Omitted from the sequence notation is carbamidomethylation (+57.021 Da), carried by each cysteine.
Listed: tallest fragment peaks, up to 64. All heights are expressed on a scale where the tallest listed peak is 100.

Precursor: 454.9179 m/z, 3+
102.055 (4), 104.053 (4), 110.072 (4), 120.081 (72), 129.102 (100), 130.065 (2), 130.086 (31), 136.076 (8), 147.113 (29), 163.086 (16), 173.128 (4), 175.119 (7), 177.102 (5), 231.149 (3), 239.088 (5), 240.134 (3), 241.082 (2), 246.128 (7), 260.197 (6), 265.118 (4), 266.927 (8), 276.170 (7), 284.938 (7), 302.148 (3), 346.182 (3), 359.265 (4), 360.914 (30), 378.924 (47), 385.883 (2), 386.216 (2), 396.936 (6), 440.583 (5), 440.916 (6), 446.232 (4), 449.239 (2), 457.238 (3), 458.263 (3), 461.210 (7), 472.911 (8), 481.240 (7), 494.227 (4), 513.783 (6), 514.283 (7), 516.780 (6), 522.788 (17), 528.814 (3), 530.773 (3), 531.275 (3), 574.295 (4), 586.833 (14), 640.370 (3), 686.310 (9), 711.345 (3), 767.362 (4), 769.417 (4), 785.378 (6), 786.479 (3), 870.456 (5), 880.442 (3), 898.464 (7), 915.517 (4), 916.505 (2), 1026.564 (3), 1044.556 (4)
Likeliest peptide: [+43.0058]-FKEEGVRDVLK
Posterior probability: 0.99
PTMs: carbamylation on the N-terminus; Chemical formula: C60H99N17O19; Precursor error: +1.1 ppm; Intensity explained: 55%; Bonds covered: 7 of 10; Protein: Isoleucine--tRNA ligase, cytoplasmic (IARS1, P41252); Location: 640-650; Protein's organism: Homo sapiens; Measured neutral mass: 1361.732 Da
Annotation:
m/z 102.055: imm(E)
m/z 120.081: imm(F)
m/z 129.102: y1-H2O
m/z 130.086: y1-NH3
m/z 147.113: y1
m/z 163.086: a1
m/z 260.197: y2
m/z 302.148: b2-NH3
m/z 359.265: y3
m/z 449.239: precursor-NH3^3
m/z 458.263: y8^2
m/z 494.227: b8-NH3^2
m/z 513.783: y9-H2O^2
m/z 514.283: y9-NH3^2
m/z 522.788: y9^2
m/z 586.833: y10^2
m/z 786.479: y7
m/z 915.517: y8
m/z 1026.564: y9-H2O
m/z 1044.556: y9

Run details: This one is from Homo sapiens. Conditions of this sample: material: lung tissue; clinical group: lung squamous cell carcinoma tumor; method: label-free LC-MS/MS, Q Exactive, basic reversed-phase fractionation; fraction: bRPLC fraction 09. Peptides were produced with trypsin as the protease. Fragmentation = HCD.